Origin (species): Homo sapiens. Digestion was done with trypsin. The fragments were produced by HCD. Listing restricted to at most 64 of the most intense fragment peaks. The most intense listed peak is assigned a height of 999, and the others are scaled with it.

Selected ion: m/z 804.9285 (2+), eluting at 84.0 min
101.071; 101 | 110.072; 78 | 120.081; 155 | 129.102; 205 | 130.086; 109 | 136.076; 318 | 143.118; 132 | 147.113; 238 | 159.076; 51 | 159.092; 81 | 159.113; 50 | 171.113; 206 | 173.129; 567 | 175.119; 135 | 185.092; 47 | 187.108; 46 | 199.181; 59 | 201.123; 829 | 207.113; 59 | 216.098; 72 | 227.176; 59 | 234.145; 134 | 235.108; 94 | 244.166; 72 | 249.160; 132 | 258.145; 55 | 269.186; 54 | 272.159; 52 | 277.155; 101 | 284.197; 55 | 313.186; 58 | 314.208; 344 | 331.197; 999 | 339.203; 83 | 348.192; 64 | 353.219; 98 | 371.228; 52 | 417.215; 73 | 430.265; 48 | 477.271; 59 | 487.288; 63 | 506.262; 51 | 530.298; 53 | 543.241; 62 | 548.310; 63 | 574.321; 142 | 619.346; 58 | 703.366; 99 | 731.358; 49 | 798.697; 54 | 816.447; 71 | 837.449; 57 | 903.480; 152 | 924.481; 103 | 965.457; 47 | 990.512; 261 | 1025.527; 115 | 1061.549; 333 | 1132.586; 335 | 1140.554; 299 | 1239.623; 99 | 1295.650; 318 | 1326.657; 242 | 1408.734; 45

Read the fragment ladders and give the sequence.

With a charge of 2+, the precursor at m/z 804.9285 amounts to 1607.842 Da as a neutral molecule.

y ladder as read from the C-terminus, with water plus a proton (19.018) as the base:
y1 147.113: +128.095 = K
y2 234.145: +87.032 = S
y3 331.197: +97.052 = P
y4 430.265: +99.068 = V
y5 487.288: +57.023 = G
y6 574.321: +87.033 = S
y7 703.366: +129.045 = perhaps E
y8 816.447: +113.081 = L/I
y9 903.480: +87.033 = S
y10 990.512: +87.032 = S
y11 1061.549: +71.037 = A
y12 1132.586: +71.037 = A
y13 1295.650: +163.064 = Y
y14 1408.734: +113.084 = L/I
Mass difference, last y ion to MH+: 200.12 = a mass that would fit L/I + S, or T + V

b series, read from the N-terminus, beginning at a proton (1.007):
b2 201.123: +200.116 = a mass that would fit L/I + S, or T + V
b3 314.208: +113.085 = L/I
b4 477.271: +163.063 = Y
b5 548.310: +71.039 = A
b6 619.346: +71.036 = A

What the steps support is [200.116]LYAASSL[129.045]SGVPSK; they leave the rest open. Leu and Ile weigh the same, so both are written L.

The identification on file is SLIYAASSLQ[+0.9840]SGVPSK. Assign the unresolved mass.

200.116 Da is SL, whose residues add up to 200.116.
129.045 Da is Q[+0.9840], whose residues add up to 129.043.
Peptide mass: 1607.841 Da (calculated).

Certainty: 0.99
Interpreted peaks:
  129.102 y(1)-H2O
  130.086 y(1)-NH3
  136.076 Imm-Y
  147.113 y(1)
  159.076 int(AS)
  173.129 a(2)
  185.092 int(PS)
  199.181 int(LI-CO)
  201.123 b(2)
  207.113 int(YA-CO)
  227.176 int(LI)
  234.145 y(2)
  235.108 int(YA)
  249.160 int(IY-CO)
  277.155 int(IY)
  313.186 y(3)-H2O
  314.208 b(3)
  331.197 y(3)
  348.192 int(IYA)
  430.265 y(4)
  477.271 b(4)
  487.288 y(5)
  530.298 b(5)-H2O
  548.310 b(5)
  574.321 y(6)
  619.346 b(6)
  703.366 y(7)
  816.447 y(8)
  903.480 y(9)
  990.512 y(10)
  1061.549 y(11)
  1132.586 y(12)
  1295.650 y(13)
  1408.734 y(14)